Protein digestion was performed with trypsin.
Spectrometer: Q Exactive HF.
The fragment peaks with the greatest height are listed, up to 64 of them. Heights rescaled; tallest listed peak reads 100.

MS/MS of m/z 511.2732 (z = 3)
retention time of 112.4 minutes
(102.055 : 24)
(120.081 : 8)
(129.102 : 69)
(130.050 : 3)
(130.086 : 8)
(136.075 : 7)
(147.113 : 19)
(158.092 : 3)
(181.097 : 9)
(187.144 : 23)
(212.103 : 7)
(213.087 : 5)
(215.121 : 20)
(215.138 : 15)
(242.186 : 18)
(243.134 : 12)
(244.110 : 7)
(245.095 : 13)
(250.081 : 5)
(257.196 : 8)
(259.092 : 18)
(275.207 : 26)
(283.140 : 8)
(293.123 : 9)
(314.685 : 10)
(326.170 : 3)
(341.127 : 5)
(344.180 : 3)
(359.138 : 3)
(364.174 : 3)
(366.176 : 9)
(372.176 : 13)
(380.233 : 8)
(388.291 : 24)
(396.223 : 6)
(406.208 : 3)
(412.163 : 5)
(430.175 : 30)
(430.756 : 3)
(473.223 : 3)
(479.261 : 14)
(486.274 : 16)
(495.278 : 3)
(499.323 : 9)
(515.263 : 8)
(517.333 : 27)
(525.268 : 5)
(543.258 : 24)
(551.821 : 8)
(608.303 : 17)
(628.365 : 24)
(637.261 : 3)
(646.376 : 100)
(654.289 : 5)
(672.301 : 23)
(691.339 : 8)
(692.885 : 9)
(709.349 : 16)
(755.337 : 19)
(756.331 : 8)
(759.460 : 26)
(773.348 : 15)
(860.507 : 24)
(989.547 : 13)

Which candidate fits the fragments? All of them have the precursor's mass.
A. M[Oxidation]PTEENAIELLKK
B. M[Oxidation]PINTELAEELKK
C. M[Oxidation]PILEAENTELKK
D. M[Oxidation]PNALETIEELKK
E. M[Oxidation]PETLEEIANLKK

D
Matched fragment ions of the b and y series: 5 for A, 7 for B, 6 for C, 19 for D and 5 for E.

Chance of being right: 99%
Fragment assignments:
- y5, 646.376
- y1-H2O, 129.102
- b4, 430.175
- y4, 517.333
- y2, 275.207
- y6, 759.460
- y7, 860.507
- b5, 543.258
- y3, 388.291
- immonium E, 102.055
- y5-H2O, 628.365
- internal TI-CO, 187.144
- b6, 672.301
- y1, 147.113
- b7-H2O, 755.337
- internal LK, 242.186
- internal EE, 259.092
- b6-CH4SO, 608.303
- b7-CH4SO, 709.349
- y8-H2O(2+), 486.274
- b7, 773.348
- internal TI, 215.138
- b5-CH4SO, 479.261
- internal IEE, 372.176
- y8, 989.547
- b2, 245.095
- internal LE, 243.134
- y5-H2O(2+), 314.685
- b4-CH4SO, 366.176
- y4-H2O, 499.323
- b2-CH4SO, 181.097
- y12(2+), 692.885
- y1-NH3, 130.086
- y6(2+), 380.233
- a5, 515.263
- y2-H2O, 257.196
- internal PNA, 283.140
- y9(2+), 551.821
- internal PN, 212.103
- internal PNAL, 396.223
- b4-H2O, 412.163
- b6-H2O, 654.289
- b3-H2O, 341.127
- internal PNALE, 525.268
- b3, 359.138
- y7(2+), 430.756
- internal LET, 344.180
- internal ETIE, 473.223
- internal LET-H2O, 326.170
- y8(2+), 495.278